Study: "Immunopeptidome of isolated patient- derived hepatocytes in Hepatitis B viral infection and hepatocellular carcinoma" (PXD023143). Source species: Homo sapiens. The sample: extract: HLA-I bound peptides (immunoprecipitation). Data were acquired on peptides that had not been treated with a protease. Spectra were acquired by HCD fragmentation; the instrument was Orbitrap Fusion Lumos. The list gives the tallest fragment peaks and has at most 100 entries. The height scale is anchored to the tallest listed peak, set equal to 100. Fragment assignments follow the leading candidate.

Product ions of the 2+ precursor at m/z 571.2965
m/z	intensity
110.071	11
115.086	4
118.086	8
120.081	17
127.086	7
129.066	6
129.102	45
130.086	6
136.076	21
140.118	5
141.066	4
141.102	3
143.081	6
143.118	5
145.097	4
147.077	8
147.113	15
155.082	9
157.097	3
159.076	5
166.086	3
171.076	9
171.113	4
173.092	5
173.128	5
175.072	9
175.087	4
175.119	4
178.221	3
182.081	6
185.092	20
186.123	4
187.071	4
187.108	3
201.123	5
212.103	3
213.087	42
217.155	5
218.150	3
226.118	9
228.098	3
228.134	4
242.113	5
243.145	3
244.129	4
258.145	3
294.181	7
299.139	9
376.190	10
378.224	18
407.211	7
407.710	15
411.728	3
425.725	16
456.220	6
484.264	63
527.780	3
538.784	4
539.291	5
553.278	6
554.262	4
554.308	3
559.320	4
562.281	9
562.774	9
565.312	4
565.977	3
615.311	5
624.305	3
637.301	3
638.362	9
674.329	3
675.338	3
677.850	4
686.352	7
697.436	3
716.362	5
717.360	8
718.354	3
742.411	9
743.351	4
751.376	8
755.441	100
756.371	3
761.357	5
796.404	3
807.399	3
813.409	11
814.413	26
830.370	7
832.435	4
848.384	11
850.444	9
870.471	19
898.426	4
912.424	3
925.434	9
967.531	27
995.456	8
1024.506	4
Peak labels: 118.09 y1 +V | 217.16 y2 +V | 559.32 y5 +RGE | 755.44 y7 +PV | 378.22 y7 2+ | 870.47 y8 +D | 484.26 y9 2+ +P | 527.78 y10 2+ +S | 175.07 b2 +SS | 925.43 b9 | 1024.51 b10 +V | 147.08 a2 | 244.13 a3 | 539.29 int(PVRGE) | 565.31 int(PDPVR) | 638.36 int(PVRGEV)
Proposed sequence: SSPDPVRGEVV
Confidence: 99%
Modified residues: none | Chemical formula: C48H80N14O18 | Calculated mass: 1140.5775 Da | Mass error: +0.8 ppm | Intensity explained: 30% | Precursor neutral mass: 1140.578 Da